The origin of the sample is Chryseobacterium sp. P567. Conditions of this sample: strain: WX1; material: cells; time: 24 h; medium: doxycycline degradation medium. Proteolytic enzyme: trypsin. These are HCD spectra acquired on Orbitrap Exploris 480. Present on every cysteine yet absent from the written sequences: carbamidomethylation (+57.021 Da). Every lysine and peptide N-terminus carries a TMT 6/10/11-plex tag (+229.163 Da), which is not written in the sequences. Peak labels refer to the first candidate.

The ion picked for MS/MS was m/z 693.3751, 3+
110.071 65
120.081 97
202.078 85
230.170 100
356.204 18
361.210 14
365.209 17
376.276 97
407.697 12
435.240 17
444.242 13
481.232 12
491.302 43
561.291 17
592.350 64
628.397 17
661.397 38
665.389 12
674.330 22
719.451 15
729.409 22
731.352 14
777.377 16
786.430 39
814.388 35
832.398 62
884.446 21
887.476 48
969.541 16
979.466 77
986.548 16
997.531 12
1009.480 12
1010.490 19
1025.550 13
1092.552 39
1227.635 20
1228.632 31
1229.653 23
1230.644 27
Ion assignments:
| m/z | ion |
|---|---|
| 376.276 | y(1) |
| 491.302 | y(2) |
| 592.350 | y(3) |
| 729.409 | y(4) |
| 365.209 | y(4)++ |
| 786.430 | y(5) |
| 887.476 | y(6) |
| 444.242 | y(6)++ |
| 986.548 | y(7) |
| 674.330 | b(4) |
| 731.352 | b(5) |
| 832.398 | b(6) |
| 979.466 | b(7) |
| 1092.552 | b(8) |
| 356.204 | y(4)-H2O++ |
| 435.240 | y(6)-H2O++ |
| 814.388 | b(6)-H2O |
| 110.071 | immonium H |
| 120.081 | immonium F |
| 230.170 | intact tag |
Likeliest peptide: QSNDGTFLVTGHTDK
ID confidence: 0.90
Mods: only the fixed ones; Precursor error: +9.1 ppm; Intensity explained: 68%; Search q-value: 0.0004; Protein match: OmpA family protein (EU348_11990, A0A411DNB2); Neutral mass: 2077.103 Da